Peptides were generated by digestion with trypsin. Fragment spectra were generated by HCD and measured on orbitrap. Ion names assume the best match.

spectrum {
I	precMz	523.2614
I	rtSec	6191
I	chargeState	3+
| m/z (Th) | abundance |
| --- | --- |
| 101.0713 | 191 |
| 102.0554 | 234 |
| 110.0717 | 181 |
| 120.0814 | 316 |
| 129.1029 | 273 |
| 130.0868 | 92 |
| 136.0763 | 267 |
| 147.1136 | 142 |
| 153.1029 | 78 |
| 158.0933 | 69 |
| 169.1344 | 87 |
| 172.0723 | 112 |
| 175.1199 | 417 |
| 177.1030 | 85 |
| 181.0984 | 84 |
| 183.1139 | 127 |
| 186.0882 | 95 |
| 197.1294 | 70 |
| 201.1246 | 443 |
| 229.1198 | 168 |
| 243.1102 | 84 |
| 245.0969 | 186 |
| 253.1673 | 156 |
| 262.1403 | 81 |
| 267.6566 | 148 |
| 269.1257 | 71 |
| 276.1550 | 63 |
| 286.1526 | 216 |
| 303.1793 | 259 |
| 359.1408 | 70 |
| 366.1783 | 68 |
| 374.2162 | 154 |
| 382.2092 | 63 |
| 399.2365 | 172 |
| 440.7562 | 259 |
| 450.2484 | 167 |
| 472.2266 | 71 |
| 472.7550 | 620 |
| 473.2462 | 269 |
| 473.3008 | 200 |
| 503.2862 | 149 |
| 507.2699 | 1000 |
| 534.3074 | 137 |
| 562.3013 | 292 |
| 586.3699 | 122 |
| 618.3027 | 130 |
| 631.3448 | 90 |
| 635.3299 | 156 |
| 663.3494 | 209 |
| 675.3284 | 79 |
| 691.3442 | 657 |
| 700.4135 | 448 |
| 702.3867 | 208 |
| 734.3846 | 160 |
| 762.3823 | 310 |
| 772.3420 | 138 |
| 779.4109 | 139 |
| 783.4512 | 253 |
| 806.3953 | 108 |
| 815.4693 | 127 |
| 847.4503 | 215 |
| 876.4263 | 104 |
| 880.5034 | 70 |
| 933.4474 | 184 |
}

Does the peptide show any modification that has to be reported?
No, none.

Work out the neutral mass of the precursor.
Evaluating 3 × (m/z − 1.00728) gives 1566.762 Da.

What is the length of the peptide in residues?
The peptide is 13 residues long.

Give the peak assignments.
y1 175.1199
y2 303.1793
y3 450.2484
y4 507.2699
y5 635.3299
y7 806.3953
b3 399.2365
b4 562.3013
b5 691.3442
b6 762.3823
b7 876.4263
b8 933.4474
y1-NH3 158.0933
y2-NH3 286.1526
y5-NH3 618.3027
y6-NH3 675.3284
b2-NH3 253.1673
b3-NH3 382.2092
a4 534.3074
a5 663.3494
a6 734.3846
internal NG 172.0723
internal AN 186.0882
internal ANG 243.1102
imm Q 101.0713
imm E 102.0554
imm F 120.0814
imm Y 136.0763

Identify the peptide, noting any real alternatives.
LREYEANGQGFQR
Reliability: firm, 99%

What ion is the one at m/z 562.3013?
mz=562.3013; ion=b4; description=the first 4 residues (LREY), charge 1+